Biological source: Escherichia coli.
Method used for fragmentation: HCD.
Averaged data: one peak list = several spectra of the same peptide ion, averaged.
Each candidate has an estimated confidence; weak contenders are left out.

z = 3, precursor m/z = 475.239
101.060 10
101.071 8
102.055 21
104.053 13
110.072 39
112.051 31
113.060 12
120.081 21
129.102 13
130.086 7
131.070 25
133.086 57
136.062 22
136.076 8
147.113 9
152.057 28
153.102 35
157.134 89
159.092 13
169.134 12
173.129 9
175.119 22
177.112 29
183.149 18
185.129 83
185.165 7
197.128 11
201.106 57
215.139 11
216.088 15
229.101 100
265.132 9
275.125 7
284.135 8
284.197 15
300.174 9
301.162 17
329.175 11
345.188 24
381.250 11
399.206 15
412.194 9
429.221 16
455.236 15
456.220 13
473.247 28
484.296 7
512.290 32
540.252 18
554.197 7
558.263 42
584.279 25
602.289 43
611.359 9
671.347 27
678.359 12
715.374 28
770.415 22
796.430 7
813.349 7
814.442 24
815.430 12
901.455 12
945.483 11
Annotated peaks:
  175.119 y1
  813.349 y6
  185.129 b2
  284.197 b3
  381.250 b4
  512.290 b5
  611.359 b6
  345.188 y3-H3PO4
  473.247 y4-H3PO4
  554.197 y4-NH3
  602.289 y5-H3PO4
  715.374 y6-H3PO4
  814.442 y7-H3PO4
  945.483 y8-H3PO4
  157.134 a2
  484.296 a5
  101.071 immonium Q
  102.055 immonium E
  104.053 immonium M
Suggested sequence: ALVPMVIEQTS(+79.97)R - 75% / ALVPMVIEQT(+79.97)SR - 20%
Source protein: ATP-dependent Clp protease proteolytic subunit (clpP, P0A6G7); Protein positions: 15-26; Protein's organism: Escherichia coli